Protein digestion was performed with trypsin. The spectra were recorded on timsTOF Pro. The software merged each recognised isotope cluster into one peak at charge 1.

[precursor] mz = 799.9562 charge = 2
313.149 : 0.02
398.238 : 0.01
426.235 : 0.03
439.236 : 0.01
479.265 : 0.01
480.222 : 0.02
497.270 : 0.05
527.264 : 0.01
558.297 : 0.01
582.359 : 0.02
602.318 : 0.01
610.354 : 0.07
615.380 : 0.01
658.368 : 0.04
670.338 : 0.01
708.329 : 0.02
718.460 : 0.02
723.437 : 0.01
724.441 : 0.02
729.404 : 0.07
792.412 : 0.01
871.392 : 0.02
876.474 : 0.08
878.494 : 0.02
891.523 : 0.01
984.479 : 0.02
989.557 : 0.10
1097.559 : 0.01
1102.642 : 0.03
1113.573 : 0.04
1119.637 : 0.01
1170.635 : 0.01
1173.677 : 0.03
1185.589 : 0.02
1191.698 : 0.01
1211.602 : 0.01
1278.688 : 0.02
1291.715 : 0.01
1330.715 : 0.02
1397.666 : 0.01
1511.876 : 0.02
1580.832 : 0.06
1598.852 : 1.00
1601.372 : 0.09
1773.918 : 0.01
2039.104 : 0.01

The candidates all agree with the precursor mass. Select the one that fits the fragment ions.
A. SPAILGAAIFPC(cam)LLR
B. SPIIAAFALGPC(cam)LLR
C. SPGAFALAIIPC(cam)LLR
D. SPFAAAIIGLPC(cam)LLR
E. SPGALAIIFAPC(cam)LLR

E; SPGALAIIFAPC(cam)LLR. Per candidate, the matched b and y ions number 4 for A, 2 for B, 3 for C, 2 for D and 12 for E.

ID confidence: 0.99
Labelled peaks: 313.149 = b4+, 398.238 = a5+, 426.235 = b5+, 479.265 = b6-H2O+, 497.270 = b6+, 582.359 = a7+, 610.354 = b7+, 658.368 = y5+, 723.437 = b8+, 729.404 = y6+, 876.474 = y7+, 989.557 = y8+, 1102.642 = y9+, 1173.677 = y10+, 1511.876 = y14+